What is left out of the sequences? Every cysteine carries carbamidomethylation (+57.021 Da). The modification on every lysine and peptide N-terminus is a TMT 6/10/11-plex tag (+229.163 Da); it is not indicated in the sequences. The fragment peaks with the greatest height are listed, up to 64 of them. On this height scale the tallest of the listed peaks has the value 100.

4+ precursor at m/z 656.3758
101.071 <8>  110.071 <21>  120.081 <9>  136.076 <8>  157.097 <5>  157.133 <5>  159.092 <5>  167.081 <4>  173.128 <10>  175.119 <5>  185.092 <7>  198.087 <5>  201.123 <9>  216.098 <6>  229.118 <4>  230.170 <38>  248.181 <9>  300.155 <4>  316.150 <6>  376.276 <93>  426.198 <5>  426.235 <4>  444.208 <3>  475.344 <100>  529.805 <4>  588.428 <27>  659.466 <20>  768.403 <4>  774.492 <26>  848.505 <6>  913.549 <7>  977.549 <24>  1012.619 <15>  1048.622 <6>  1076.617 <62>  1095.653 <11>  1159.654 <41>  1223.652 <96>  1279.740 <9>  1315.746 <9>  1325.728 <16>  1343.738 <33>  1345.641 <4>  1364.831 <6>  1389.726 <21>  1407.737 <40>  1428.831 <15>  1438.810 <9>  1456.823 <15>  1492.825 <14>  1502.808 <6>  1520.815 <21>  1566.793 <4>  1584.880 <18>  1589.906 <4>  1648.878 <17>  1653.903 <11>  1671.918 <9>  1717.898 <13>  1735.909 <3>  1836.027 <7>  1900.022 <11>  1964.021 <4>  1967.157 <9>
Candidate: M[+15.9949]NKEVM[+15.9949]PSIQSLDALVK
Confidence: almost certain, 99%
Chemical formula: C106[13C]12H203N24[15N]3O34S2
Calculated mass: 2621.4741 Da
Error: +0.0 ppm
Share of listed intensity explained: 82%
Backbone bonds with an ion: 13 of 16
Source protein: Gastrokine-1 (GKN1, Q9NS71)
Taxon: Homo sapiens
Observed mass: 2621.474 Da
Stretches of unproven order: M1-K3, P7-S8
Peak assignments: y2 475.344, b6 1223.652, y1 376.276, b5 1076.617, b6-CH4SO 1159.654, b8 1407.737, cleaved tag 230.170, b8-CH4SO 1343.738, y3 588.428, y5 774.492, b4 977.549, b8-H2O 1389.726, b9 1520.815, y4 659.466, b10-CH4SO 1584.880, b10 1648.878, b9-CH4SO 1456.823, b5-CH4SO 1012.619, a9 1492.825, b11-H2O 1717.898, b13-CH4SO 1900.022, internal SI-CO 173.128, b11-CH4SO 1671.918, internal SI 201.123, imm(Q) 101.071, b4-CH4SO 913.549, internal PS 185.092, b9-H2O 1502.808, internal SLD 316.150, internal QS 216.098, b3 848.505, a5 1048.622, internal QS-H2O 198.087, internal PS-CO 157.097, internal PS-H2O 167.081, b13 1964.021, internal PSIQ 426.235, internal EV 229.118, internal LDA 300.155, b5-H2O^2 529.805, b11 1735.909, internal QSLD 444.208

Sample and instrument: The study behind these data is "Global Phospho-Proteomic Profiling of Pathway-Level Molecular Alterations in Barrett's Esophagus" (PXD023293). The sample analysed here came from Homo sapiens. Sample conditions: material: esophageal biopsy; multiplexed: Barrett's esophagus, paired adjacent normal and non-Barrett's control biopsies. The proteins underwent trypsin digestion. The data come from Q Exactive HF-X. Multiply charged fragments may be listed at their singly charged m/z, since the data were charge-deconvoluted.